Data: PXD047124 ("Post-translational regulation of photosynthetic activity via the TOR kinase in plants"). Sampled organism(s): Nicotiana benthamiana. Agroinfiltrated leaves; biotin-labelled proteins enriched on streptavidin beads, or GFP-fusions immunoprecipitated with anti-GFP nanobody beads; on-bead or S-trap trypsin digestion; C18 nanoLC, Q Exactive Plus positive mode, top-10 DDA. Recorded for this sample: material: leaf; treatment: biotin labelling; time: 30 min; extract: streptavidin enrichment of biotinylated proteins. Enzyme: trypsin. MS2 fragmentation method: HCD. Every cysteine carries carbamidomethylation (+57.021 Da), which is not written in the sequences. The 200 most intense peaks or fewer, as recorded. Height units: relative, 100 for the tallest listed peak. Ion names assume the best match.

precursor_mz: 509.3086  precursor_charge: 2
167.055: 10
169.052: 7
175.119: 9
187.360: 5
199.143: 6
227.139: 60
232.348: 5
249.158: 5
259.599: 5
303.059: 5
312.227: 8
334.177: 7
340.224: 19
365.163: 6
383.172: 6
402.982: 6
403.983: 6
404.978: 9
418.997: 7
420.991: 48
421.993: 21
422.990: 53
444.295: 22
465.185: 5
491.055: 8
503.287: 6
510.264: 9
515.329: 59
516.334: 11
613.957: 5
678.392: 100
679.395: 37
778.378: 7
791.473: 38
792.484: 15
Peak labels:
m/z 175.12: y1 +R
m/z 444.30: y4 +VVA
m/z 515.33: y5 +A
m/z 678.39: y6 +Y
m/z 791.47: y7 +L
m/z 227.14: b2 +[Acetyl]-AI
m/z 340.22: b3 +L
m/z 503.29: b4 +Y
m/z 199.14: a2
m/z 312.23: a3
m/z 334.18: internal-YAV
m/z 516.33: y5 M+1
m/z 679.40: y6 M+1
Interpretation: [Acetyl]-AILYAVVAR (secure, 99%)
PTMs: acetylation on the N-terminus | Molecular formula: C48H80N12O12 | Bond coverage: 5 of 8 | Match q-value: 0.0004 | Residues whose order the peaks leave open: A1-I2, V6-A8